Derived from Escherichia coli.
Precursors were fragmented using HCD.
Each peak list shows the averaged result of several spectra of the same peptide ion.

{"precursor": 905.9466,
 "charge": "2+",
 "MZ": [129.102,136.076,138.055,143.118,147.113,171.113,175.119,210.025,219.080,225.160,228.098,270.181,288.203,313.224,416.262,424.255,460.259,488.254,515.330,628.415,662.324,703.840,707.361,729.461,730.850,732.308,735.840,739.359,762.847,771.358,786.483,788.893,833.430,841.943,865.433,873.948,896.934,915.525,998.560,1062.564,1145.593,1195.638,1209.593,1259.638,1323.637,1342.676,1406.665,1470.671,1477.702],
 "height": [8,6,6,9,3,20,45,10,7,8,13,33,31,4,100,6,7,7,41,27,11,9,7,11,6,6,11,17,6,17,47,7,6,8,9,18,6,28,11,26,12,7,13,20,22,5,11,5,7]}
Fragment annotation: 175.119 = y1 +R, 288.203 = y2 +I, 416.262 = y3 +Q, 515.330 = y4 +V, 628.415 = y5 +L, 729.461 = y6 +T, 786.483 = y7 +G, 915.525 = y8 +E, 1062.564 = y9 +M[Oxidation], 1209.593 = y10 +M[Oxidation], 1323.637 = y11 +N, 662.324 = y11++, 1470.671 = y12 +M[Oxidation], 735.840 = y12++, 771.358 = y13++ +A, 171.113 = b2 +GL, 270.181 = b3 +V, 488.254 = b5 +AM[Oxidation], 998.560 = y9-CH4SO, 1145.593 = y10-CH4SO, 1259.638 = y11-CH4SO, 1406.665 = y12-CH4SO, 703.840 = y12-CH4SO++, 1477.702 = y13-CH4SO, 739.359 = y13-CH4SO++, 762.847 = y13-NH3++, 424.255 = b5-CH4SO, 732.308 = b7-NH3, 143.118 = a2, 460.259 = a5, 873.948 = p-CH4SO++, 896.934 = p-H2O++, 219.080 = internal AM[Oxidation]
ID: GLVAM[Oxidation]NM[Oxidation]M[Oxidation]EGTLVQIR
Conf.: 0.99
Close rivals: none
Matched intensity: 85%
Bond coverage: 14 of 15
Organism: Escherichia coli
Stretches of unproven order: G1-L2